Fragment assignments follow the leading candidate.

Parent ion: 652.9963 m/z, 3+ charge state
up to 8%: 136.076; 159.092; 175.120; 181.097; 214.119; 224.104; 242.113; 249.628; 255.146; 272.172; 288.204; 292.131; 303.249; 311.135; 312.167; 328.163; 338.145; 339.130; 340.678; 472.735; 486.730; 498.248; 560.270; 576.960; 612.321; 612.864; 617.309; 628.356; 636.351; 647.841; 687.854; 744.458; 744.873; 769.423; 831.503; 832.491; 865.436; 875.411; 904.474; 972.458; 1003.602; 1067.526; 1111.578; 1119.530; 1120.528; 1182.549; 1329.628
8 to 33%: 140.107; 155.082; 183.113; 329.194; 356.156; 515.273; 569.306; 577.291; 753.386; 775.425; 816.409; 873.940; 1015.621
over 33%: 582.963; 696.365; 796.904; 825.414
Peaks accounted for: 175.120 y1, 272.172 y2, 329.194 y3, 515.273 y4, 628.356 y5, 775.425 y6, 904.474 y7, 1067.526 y8, 612.321 y9++, 647.841 y10++, 696.365 y11++, 753.386 y12++, 796.904 y13++, 825.414 y14++, 873.940 y15++, 582.963 y15+++, 1182.549 b11, 1329.628 b12, 255.146 y2-NH3, 312.167 y3-NH3, 498.248 y4-NH3, 249.628 y4-NH3++, 687.854 y11-NH3++, 744.873 y12-NH3++, 816.409 y14-H2O++, 865.436 y15-NH3++, 183.113 a2, 155.082 int PG, 224.104 int PGS-H2O, 242.113 int PGS, 356.156 int PGSN, 617.309 int PARYE, 136.076 immonium Y, 159.092 immonium W
Possible peptides:
  (-17.03)-QVPGSNPARYEFLWGPR, secure, 99%
Calculated mass: 1955.9642 Da | Error: +1.4 ppm | Explained intensity: 77% | From protein: Melanoma-associated antigen 4 (MAGEA4, P43358) | Position in protein: 261-277 | Observed mass: 1955.967 Da

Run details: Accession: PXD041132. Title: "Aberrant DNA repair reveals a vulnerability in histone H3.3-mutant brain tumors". Sample source (organism): Homo sapiens. The sample: strain: U2OS; material: cells (histone gel bands from total extract). Proteolysis was carried out with trypsin. MS instrument: Q Exactive HF | fragmentation: HCD.